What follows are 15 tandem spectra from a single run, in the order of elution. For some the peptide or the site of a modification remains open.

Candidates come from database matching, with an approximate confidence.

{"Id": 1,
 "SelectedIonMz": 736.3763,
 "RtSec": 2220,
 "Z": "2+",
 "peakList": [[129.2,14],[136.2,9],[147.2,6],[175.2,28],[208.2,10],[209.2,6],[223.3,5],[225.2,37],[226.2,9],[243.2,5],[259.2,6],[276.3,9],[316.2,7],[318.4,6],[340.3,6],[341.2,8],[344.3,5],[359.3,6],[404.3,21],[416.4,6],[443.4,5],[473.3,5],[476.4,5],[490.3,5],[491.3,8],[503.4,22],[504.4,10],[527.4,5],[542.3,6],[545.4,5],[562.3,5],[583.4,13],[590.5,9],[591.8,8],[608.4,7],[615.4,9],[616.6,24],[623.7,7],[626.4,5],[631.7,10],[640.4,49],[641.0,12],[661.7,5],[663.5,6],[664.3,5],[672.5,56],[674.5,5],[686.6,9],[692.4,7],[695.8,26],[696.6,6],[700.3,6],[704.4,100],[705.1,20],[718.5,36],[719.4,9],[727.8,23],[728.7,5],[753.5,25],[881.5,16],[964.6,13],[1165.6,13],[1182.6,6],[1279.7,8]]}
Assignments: y1 at 175.2, y2 at 276.3, y3 at 404.3, y4 at 503.4, y5 at 616.6, y6 at 753.5, y7 at 881.5, y10^2 at 672.5, b2 at 226.2, y2-NH3 at 259.2, b2-H2O at 208.2, b10-H2O at 1279.7, b10-H2O^2 at 640.4, a3 at 416.4, y4 M+1 at 504.4
Rank 1: KPW(diox)M(ox)QHLVQTR, high, 90%
Explained intensity: 35%
Protein: Uncharacterized protein (SPN3US_0165, G5DEQ8)

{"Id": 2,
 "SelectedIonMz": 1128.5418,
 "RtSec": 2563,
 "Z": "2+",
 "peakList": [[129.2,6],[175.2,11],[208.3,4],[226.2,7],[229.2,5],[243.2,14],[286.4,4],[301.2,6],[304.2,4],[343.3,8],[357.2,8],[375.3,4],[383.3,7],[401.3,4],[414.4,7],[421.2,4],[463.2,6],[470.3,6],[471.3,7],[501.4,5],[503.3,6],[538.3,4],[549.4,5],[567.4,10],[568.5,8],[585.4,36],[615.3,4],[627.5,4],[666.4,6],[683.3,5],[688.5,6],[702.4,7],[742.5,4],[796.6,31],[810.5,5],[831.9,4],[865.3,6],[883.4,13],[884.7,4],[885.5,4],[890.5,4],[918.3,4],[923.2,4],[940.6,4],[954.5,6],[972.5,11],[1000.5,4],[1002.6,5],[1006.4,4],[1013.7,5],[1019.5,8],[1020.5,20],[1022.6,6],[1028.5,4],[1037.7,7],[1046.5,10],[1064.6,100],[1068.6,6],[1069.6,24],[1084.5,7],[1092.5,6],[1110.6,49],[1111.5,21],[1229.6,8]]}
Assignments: none made
Rank 1: no confident match

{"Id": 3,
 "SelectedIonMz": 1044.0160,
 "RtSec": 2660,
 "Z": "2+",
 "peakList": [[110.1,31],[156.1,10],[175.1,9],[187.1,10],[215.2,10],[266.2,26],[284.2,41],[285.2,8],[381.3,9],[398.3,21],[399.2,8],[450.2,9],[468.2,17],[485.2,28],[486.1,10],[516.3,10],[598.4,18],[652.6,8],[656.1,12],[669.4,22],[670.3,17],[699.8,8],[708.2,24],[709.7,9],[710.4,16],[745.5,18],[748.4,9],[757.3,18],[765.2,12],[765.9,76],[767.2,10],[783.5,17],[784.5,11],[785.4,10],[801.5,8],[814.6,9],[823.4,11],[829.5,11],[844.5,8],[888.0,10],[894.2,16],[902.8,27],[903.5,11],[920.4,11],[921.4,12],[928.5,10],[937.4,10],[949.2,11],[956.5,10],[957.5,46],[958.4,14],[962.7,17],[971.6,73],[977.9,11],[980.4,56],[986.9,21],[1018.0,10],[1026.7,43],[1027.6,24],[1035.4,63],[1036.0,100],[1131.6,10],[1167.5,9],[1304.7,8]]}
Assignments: y2 at 284.2, y3 at 398.3, y4 at 485.2, y5 at 598.4, y6 at 669.4, y7 at 783.5, y8 at 920.4, y12^2 at 708.2, b2 at 215.2, b7 at 829.5, b8 at 957.5, b10 at 1167.5, b11 at 1304.7, y2-H2O at 266.2, y3-NH3 at 381.3, y4-NH3 at 468.2, y12-NH3^2 at 699.8, a2 at 187.1, a7 at 801.5, prec-H2O^2 at 1035.4, immonium H at 110.1, y4 M+1 at 486.1, b8 M+1 at 958.4
Rank 1: DVVEDN(deam)RQPLHNALSNHK, high, 90%; else DVVEDNRQ(deam)PLHNALSNHK, very low, 5%
The peaks do not settle the modification site.
Explained intensity: 37%
Protein: Putative major capsid protein (SPN3US_0075, G5DEG8)

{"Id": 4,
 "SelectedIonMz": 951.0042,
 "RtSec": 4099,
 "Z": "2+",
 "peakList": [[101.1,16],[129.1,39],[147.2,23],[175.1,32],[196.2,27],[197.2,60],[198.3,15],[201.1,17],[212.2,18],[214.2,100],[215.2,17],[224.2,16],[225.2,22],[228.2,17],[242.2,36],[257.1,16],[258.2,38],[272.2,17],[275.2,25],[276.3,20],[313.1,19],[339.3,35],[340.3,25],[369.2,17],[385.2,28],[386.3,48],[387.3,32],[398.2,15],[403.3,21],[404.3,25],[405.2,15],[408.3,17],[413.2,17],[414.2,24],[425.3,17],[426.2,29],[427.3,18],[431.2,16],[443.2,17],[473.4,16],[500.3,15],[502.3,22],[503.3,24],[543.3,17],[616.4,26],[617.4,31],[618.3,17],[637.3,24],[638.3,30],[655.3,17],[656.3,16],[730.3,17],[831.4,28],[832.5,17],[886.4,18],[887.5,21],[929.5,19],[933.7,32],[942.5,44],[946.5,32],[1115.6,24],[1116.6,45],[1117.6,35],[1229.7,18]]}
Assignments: y1 at 147.2, y2 at 275.2, y3 at 403.3, y4 at 502.3, y5 at 617.4, y6 at 730.3, y7 at 831.4, y8 at 946.5, y10 at 1116.6, y11 at 1229.7, b2 at 242.2, b4 at 443.2, y1-H2O at 129.1, y2-H2O at 257.1, y2-NH3 at 258.2, y3-H2O at 385.2, b2-H2O at 224.2, b2-NH3 at 225.2, b3-NH3 at 339.3, b4-H2O at 425.3, b4-NH3 at 426.2, b6-NH3 at 655.3, a1 at 101.1, a2 at 214.2, a5 at 543.3, y5 M+1 at 618.3, y7 M+1 at 832.5, y10 M+1 at 1117.6
Rank 1: QINSQTLGLDTLN(deam)VQQK, moderate, 75%; else QINSQTLGLDTLNVQ(deam)QK, very low, 20%
The peaks do not settle the modification site.

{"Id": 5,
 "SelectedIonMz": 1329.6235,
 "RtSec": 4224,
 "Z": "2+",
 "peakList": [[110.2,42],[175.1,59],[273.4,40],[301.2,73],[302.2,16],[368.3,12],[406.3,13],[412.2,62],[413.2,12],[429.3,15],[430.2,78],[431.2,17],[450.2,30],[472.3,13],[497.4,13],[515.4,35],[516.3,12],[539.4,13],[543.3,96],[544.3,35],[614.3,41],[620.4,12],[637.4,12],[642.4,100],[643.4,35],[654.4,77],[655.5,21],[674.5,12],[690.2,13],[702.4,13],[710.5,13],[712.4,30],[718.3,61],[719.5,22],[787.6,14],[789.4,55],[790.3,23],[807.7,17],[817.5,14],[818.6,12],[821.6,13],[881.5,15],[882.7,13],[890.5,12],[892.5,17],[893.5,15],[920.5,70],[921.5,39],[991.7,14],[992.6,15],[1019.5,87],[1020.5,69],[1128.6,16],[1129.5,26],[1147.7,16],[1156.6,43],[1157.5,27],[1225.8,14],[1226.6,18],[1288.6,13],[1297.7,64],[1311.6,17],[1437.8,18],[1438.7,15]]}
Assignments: y1 at 175.1, y6 at 718.3, y7 at 817.5, b2 at 301.2, b3 at 430.2, b4 at 543.3, b5 at 642.4, b6 at 789.4, b7 at 920.5, b8 at 1019.5, b9 at 1156.6, b3-H2O at 412.2, a5 at 614.3, a7 at 892.5, a9 at 1128.6, b3-H2O M+1 at 413.2, b3 M+1 at 431.2, b4 M+1 at 544.3, b5 M+1 at 643.4, y6 M+1 at 719.5, b6 M+1 at 790.3, b7 M+1 at 921.5, b8 M+1 at 1020.5, b9 M+1 at 1157.5
Rank 1: HYEIVFMVHPDQSEQ(deam)VPGM(ox)IER, low, 50%; else HYEIVFMVHPDQSEQVPGM(ox)IER isolated at M+1, very low, 25%; else HYEIVFMVHPDQ(deam)SEQVPGM(ox)IER, very low, 20%

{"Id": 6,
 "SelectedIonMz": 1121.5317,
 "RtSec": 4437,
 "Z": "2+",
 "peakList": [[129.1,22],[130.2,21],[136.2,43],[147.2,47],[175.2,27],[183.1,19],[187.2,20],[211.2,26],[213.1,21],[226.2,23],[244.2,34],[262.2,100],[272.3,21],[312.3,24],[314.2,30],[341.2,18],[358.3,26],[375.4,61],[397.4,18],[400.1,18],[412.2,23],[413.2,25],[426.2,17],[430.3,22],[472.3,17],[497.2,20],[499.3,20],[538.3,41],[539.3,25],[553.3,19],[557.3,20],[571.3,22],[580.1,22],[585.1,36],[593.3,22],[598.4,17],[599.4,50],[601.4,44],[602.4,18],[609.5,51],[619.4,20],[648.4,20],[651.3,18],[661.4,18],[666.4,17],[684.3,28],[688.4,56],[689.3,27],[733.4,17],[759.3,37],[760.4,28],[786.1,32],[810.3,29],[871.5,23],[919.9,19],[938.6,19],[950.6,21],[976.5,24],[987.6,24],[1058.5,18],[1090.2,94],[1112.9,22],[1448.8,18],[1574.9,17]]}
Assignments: y1 at 175.2, y5 at 601.4, y6 at 688.4, y8 at 950.6, b5-H2O at 430.3, b6-H2O at 593.3, immonium Y at 136.2, y5 M+1 at 602.4, y6 M+1 at 689.3
Rank 1: SADSSYLAGPDDIYVSPSQ(deam)IR, low, 40%

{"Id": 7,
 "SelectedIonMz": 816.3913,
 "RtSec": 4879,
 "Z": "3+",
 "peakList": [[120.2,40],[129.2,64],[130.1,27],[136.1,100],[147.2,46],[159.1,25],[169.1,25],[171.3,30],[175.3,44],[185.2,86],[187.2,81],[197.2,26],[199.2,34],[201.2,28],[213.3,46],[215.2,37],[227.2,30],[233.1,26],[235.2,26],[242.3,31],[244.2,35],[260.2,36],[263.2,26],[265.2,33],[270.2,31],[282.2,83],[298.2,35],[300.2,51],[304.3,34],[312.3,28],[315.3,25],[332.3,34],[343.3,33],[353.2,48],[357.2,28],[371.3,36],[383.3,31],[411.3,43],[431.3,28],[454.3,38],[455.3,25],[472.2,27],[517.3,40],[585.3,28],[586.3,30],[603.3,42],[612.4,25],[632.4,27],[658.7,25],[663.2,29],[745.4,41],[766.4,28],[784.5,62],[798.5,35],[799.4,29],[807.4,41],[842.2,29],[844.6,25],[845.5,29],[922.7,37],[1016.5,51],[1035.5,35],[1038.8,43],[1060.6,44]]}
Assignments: y1 at 147.2, y2 at 260.2, y4 at 517.3, y5 at 632.4, y6 at 745.4, y7 at 844.6, y9 at 1060.6, y11^2 at 663.2, y15^2 at 922.7, y17^2 at 1038.8, b2 at 213.3, b3 at 300.2, b4 at 371.3, b5 at 472.2, b6 at 603.3, b7 at 766.4, y1-H2O at 129.2, y2-H2O at 242.3, b4-H2O at 353.2, b6-H2O at 585.3, a2 at 185.2, y10^2 or b11^2 at 612.4, immonium Y at 136.1
Rank 1: DPSATMYDQLTYSEVLDKELK isolated at M+1, moderate, 65%; else DPSATMYDQ(deam)LTYSEVLDKELK, very low, 25%
The 1 Da shift has two readings: isotope or deamidation.

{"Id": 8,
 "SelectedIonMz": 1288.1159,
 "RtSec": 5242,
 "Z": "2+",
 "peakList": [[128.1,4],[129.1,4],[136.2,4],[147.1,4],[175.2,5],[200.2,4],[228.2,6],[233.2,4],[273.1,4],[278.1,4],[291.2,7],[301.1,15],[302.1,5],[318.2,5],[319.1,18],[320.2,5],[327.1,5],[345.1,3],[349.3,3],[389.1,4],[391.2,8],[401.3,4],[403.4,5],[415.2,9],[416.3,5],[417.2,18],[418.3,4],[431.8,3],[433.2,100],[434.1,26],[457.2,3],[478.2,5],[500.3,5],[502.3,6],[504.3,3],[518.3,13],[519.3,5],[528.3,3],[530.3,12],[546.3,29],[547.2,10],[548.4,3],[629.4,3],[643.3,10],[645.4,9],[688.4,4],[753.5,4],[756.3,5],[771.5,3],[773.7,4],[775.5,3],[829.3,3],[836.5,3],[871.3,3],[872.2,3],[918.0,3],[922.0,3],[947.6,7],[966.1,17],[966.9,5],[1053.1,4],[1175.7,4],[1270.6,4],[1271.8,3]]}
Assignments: y1 at 147.1, y3 at 349.3, y4 at 478.2, y6 at 756.3, y7 at 871.3, y17^2 at 966.1, b2 at 319.1, b3 at 433.2, b4 at 546.3, b5 at 645.4, y1-H2O at 129.1, y2-H2O at 200.2, b2-H2O at 301.1, b3-H2O at 415.2, b4-H2O at 528.3, a1 at 128.1, a2 at 291.2, a4 at 518.3, b3 M+1 at 434.1, b4 M+1 at 547.2
Rank 1: (ac)-LYNIVPYGIDESGKIDYDEMAK, low, 40%

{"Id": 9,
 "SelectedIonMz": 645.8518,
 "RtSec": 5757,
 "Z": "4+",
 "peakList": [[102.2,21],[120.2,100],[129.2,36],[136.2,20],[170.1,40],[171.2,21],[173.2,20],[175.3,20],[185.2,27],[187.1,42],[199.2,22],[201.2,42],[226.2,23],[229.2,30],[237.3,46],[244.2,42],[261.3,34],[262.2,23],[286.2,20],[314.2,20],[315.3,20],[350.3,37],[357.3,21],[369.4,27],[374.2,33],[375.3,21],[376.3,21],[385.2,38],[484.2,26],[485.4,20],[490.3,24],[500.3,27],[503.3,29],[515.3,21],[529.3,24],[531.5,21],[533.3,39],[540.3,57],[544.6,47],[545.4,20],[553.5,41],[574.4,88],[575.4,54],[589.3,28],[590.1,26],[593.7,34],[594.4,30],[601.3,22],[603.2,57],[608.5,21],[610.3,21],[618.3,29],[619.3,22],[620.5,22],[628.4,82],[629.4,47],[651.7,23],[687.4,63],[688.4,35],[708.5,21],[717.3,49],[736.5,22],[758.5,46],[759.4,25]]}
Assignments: y2 at 261.3, y3 at 374.2, y4 at 503.3, y5 at 574.4, y6 at 687.4, y7 at 758.5, b2 at 237.3, b3 at 350.3, b9^2 at 553.5, b11^2 at 651.7, b12^2 at 717.3, y3-NH3 at 357.3, immonium F at 120.2, y6 M+1 at 688.4, y7 M+1 at 759.4
Rank 1: VHIINLEK(cam)TVPMFNEALAELNK, low, 60%; else VHIINLEKTVPMFNE(cam)ALAELNK, very low, 10%
The peaks do not settle the modification site.

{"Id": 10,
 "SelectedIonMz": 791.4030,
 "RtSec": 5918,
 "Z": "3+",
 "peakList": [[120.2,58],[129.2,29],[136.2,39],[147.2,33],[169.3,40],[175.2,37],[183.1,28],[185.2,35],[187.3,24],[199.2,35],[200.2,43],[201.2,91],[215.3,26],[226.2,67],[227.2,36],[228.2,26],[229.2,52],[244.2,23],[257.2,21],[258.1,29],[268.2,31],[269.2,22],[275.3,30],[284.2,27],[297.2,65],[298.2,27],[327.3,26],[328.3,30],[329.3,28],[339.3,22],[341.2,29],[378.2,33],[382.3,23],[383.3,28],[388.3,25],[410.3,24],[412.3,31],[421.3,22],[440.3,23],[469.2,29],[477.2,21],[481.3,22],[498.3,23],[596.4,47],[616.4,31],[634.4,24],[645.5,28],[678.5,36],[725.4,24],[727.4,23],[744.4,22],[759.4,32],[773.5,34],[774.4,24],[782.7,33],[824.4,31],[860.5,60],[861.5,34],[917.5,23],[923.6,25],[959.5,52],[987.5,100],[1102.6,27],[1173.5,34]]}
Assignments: y1 at 147.2, y2 at 275.3, y3 at 388.3, y5 at 645.5, y6 at 759.4, y7 at 860.5, y8 at 959.5, b2 at 229.2, b3 at 328.3, b9 at 923.6, y1-H2O at 129.2, y2-H2O at 257.2, y4-H2O at 498.3, a2 at 201.2, b7 or y12^2 at 725.4, b8 or y14^2 at 824.4, immonium F at 120.2, y7 M+1 at 861.5
Rank 1: N(deam)IVNDPAVVFDDIVTNEQIQK, moderate, 70%; else NIVN(deam)DPAVVFDDIVTNEQIQK, very low, 25%
The peaks do not settle the modification site.

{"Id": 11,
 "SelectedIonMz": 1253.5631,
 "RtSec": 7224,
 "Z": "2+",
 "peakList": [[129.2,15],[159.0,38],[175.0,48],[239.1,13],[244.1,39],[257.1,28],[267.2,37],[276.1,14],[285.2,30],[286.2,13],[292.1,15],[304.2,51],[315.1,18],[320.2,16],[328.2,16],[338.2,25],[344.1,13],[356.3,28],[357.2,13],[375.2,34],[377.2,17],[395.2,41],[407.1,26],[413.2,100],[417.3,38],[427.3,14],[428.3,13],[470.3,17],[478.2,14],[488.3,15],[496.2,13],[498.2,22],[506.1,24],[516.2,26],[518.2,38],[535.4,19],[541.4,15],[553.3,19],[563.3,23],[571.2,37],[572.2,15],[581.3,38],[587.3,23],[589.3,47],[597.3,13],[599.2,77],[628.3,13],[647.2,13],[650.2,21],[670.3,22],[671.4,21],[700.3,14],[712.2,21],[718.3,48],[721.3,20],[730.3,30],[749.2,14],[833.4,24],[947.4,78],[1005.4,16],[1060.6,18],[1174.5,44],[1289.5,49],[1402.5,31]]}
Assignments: y1 at 175.0, y2 at 304.2, y3 at 417.3, y4 at 518.2, y5 at 589.3, y6 at 718.3, y7 at 833.4, y8 at 947.4, y9 at 1060.6, y10 at 1174.5, y11 at 1289.5, y12 at 1402.5, b2 at 285.2, b3 at 356.3, b4 at 413.2, b5 at 599.2, b6 at 730.3, b8 at 1005.4, y6-H2O at 700.3, b2-H2O at 267.2, b3-H2O at 338.2, b4-H2O at 395.2, b5-H2O at 581.3, b6-H2O at 712.2, a2 at 257.1, a3 at 328.2, a5 or y5-H2O at 571.2, immonium W at 159.0
Rank 1: (ac)-ELAGWMC(cam)DVLDNINDEATIER, high, 85%
Explained intensity: 62%

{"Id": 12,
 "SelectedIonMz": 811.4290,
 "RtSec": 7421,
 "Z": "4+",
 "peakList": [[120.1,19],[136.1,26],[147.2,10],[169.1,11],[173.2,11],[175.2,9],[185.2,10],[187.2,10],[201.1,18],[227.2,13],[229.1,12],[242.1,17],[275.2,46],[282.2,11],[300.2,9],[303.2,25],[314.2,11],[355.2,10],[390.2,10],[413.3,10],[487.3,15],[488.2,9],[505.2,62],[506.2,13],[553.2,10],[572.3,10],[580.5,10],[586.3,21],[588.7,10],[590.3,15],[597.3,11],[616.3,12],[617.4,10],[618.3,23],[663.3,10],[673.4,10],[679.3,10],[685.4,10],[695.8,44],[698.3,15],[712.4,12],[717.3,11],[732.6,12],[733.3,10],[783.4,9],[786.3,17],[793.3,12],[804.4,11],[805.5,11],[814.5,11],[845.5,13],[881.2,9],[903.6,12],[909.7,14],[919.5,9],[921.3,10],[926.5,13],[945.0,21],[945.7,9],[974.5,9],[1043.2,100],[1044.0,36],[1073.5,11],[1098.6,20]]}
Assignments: y1 at 175.2, y5 at 586.3, y6 at 685.4, y8 at 926.5, y9 at 1073.5, y15^2 at 845.5, y16^2 at 881.2, y17^2 at 909.7, y18^2 at 945.0, y20^2 at 1043.2, y20^3 at 695.8, b2 at 303.2, b3 at 390.2, b4 at 505.2, b5 at 618.3, b6 at 717.3, b7 at 804.4, b7-H2O at 786.3, a2 at 275.2, a5 at 590.3, immonium F at 120.1, b4 M+1 at 506.2
Rank 1: (+26)-EFSDIVSLLQPVAGAHSAIAHFLQVPNAER, high, 90%
Explained intensity: 50%

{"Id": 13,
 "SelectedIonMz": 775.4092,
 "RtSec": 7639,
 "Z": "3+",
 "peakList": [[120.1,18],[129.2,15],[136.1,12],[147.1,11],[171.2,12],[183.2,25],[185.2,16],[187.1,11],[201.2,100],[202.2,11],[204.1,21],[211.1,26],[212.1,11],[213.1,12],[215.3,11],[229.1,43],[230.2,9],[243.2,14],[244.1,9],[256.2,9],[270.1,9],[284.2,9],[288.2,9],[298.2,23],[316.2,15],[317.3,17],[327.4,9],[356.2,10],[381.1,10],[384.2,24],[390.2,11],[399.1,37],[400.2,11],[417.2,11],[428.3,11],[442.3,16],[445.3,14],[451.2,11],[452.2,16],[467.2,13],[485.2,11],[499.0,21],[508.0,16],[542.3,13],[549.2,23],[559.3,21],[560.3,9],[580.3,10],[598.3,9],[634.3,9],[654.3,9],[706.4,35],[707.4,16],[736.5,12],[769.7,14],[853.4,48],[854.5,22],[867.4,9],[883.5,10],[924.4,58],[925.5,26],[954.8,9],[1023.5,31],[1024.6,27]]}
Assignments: y1 at 147.1, y2 at 204.1, y3 at 317.3, y4 at 445.3, y5 at 559.3, y6 at 706.4, y7 at 853.4, y8 at 924.4, y9 at 1023.5, y18^2 at 954.8, b2 at 229.1, b3 at 316.2, b4 at 417.2, b15^2 at 736.5, y4-NH3 at 428.3, b2-H2O at 211.1, b4-H2O at 399.1, b7-H2O at 654.3, a2 at 201.2, b11-H2O^2 or y5-NH3 at 542.3, b17^2 or b9-H2O at 883.5, prec-H2O^3 at 769.7, immonium F at 120.1, b4-H2O M+1 at 400.2, y5 M+1 at 560.3, y6 M+1 at 707.4, y7 M+1 at 854.5, y8 M+1 at 925.5
Rank 1: (ac)-SVSTPSAQTLSSLVAFFNQLGK, high, 90%
Explained intensity: 58%
Protein: Uncharacterized protein (SPN3US_0054, G5DEE7)

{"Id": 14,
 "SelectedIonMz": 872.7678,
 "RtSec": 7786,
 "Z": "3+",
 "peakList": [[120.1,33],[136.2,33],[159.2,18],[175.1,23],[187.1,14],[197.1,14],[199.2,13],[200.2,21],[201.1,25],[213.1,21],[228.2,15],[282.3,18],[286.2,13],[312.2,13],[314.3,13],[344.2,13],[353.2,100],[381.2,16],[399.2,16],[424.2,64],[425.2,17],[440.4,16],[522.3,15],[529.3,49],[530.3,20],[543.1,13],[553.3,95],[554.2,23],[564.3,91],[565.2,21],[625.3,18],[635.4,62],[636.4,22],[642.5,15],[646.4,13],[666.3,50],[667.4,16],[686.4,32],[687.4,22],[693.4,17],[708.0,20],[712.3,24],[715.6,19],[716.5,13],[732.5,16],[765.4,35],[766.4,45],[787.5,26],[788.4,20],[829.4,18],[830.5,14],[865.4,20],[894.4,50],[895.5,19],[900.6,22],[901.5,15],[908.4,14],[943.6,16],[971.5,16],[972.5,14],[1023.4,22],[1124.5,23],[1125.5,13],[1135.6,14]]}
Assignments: y1 at 175.1, y6 at 686.4, y7 at 787.5, y8 at 900.6, y9 at 971.5, b6 at 625.3, b7 at 712.3, b9 at 908.4, b22^2 at 1135.6, immonium F at 120.1, immonium Y at 136.2, y8 M+1 at 901.5
Rank 1: DHDTGVSPVFAGGIEYAITPEIATR, high, 90%
Explained intensity: 17%

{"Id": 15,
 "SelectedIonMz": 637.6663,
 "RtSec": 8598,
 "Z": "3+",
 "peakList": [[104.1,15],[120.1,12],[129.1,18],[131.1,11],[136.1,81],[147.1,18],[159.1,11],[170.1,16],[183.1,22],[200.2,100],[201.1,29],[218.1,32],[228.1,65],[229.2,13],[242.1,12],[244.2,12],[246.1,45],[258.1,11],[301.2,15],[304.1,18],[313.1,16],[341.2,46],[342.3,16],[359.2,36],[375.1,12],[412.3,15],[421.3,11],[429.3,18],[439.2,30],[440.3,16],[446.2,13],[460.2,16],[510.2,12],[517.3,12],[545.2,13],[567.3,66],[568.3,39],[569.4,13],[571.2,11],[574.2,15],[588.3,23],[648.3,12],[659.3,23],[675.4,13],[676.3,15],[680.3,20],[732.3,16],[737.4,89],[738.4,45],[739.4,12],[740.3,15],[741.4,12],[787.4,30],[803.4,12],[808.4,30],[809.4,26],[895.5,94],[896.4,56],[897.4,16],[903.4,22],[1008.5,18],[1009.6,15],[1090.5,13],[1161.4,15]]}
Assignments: y1 at 147.1, y3 at 439.2, y4 at 510.2, y5 at 567.3, y6 at 680.3, y7 at 737.4, y8 at 808.4, y9 at 895.5, y10 at 1008.5, b2 at 228.1, b3 at 341.2, b4 at 412.3, b8 at 740.3, b9 at 903.4, b12^2 at 588.3, y2-H2O at 258.1, a2 at 200.2, a3 at 313.1, immonium Y at 136.1, y7 M+1 at 738.4, y9 M+1 at 896.4
Rank 1: NLIAGVN(deam)GYISAGIGAYEK, high, 95%
Explained intensity: 54%
Protein: Uncharacterized protein (SPN3US_0054, G5DEE7)

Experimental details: Organism of origin: Salmonella phage SPN3US. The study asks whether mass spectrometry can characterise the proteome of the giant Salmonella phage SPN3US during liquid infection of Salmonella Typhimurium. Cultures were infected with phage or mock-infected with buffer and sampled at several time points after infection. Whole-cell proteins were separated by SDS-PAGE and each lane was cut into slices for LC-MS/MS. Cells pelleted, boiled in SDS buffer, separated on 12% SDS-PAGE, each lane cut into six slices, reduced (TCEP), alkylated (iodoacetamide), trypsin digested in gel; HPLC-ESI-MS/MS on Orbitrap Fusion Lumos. Recorded for this sample: material: cells; medium: M9CA medium with glucose. Cleavage enzyme: trypsin. Spectra were acquired on Orbitrap Fusion Lumos. Expect fragment mass errors of up to 0.5 m/z.